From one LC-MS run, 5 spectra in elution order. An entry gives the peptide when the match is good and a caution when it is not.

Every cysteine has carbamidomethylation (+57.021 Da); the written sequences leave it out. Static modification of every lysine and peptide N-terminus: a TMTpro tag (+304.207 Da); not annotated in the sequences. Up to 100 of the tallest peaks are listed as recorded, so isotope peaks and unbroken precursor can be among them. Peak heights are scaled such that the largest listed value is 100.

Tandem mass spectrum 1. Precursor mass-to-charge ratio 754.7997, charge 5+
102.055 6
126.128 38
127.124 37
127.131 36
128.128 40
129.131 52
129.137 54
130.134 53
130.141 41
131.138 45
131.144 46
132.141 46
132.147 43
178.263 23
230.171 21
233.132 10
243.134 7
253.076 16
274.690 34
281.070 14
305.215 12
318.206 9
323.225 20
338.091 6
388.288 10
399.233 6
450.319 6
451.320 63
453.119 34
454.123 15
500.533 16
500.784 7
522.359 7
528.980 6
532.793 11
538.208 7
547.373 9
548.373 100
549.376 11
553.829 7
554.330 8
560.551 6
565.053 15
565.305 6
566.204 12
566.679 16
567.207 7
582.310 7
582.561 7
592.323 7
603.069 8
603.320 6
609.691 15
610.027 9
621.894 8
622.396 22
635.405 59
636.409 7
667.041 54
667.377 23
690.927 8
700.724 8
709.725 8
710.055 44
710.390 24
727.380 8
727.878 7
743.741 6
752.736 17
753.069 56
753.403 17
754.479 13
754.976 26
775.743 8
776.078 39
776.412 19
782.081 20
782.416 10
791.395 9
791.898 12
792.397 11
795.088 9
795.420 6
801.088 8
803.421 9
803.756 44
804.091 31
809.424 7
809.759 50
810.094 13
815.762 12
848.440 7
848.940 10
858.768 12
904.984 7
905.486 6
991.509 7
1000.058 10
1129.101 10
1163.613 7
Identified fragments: no assignments
Candidate sequences: unknown

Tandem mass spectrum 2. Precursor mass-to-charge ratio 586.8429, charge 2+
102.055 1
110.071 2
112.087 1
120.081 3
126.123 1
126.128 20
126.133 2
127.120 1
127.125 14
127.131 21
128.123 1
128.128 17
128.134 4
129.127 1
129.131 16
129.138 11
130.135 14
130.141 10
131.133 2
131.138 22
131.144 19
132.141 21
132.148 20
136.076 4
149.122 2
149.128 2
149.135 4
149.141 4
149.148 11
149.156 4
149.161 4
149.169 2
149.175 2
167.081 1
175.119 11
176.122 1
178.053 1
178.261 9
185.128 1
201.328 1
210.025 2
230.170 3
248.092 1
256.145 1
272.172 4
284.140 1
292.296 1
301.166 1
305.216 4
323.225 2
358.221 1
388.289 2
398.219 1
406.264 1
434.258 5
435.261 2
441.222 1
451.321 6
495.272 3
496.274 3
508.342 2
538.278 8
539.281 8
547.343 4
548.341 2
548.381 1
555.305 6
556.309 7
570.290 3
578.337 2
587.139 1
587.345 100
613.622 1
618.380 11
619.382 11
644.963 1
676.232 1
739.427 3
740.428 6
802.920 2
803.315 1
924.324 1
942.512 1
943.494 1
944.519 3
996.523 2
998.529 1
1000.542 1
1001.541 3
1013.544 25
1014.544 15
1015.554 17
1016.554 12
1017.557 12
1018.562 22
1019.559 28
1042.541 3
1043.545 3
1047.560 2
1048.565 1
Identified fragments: no assignments
Candidate sequences: unassigned

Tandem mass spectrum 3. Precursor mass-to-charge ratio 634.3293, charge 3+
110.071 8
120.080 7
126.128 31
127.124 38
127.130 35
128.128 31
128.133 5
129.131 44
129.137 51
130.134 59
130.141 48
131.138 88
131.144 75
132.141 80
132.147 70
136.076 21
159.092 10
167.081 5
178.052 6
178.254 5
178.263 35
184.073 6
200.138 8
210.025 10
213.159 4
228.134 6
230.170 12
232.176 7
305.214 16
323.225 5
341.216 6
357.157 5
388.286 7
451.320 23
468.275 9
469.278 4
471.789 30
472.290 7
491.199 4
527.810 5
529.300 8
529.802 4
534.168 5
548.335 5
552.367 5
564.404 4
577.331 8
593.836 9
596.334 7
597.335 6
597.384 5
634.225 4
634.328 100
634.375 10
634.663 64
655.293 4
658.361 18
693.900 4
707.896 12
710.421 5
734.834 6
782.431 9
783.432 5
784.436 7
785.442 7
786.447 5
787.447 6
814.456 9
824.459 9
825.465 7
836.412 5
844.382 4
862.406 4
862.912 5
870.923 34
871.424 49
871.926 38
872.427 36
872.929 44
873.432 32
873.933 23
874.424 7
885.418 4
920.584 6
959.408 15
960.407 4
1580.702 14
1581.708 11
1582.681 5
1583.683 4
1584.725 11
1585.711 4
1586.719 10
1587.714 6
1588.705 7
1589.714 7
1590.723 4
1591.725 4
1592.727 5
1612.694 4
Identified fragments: no assignments
Candidate sequences: no confident match

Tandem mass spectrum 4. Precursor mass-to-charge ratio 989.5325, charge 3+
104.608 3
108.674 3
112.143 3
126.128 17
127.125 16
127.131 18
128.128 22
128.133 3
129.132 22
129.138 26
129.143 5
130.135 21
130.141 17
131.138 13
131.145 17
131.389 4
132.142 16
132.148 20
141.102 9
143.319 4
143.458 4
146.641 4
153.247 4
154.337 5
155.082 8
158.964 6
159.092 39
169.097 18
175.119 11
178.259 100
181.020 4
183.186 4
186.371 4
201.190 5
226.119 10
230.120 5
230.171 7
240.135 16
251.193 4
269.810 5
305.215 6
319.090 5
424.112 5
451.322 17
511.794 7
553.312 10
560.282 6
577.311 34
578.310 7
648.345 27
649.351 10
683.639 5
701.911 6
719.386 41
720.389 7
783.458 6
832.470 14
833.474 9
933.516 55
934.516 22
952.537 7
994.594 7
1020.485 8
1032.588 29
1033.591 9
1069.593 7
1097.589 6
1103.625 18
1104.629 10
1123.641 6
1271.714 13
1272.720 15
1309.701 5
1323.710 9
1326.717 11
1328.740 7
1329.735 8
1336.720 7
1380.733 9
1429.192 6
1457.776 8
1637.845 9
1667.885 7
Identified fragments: no assignments
Candidate sequences: no confident match

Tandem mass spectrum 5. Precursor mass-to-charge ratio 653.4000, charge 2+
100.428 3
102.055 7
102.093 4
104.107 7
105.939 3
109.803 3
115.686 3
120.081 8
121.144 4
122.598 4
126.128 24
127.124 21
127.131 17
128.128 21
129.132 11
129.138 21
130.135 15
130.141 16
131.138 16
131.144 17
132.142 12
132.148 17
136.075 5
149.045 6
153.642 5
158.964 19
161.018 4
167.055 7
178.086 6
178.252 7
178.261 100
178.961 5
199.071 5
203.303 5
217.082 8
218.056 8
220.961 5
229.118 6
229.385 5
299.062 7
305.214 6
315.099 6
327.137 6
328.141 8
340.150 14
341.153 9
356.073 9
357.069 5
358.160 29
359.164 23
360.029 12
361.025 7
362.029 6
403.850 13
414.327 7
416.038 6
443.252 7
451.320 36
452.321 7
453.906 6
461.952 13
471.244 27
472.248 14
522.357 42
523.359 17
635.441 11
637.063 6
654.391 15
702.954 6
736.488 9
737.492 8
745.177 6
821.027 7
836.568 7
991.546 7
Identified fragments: no assignments
Candidate sequences: no peptide assigned

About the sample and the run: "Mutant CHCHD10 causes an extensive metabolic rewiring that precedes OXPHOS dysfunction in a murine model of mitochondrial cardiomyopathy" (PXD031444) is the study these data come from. Taxonomy: Mus musculus. The sample: material: heart. Digestion protease: trypsin. Fragmentation: HCD; instrument: Orbitrap Fusion Lumos.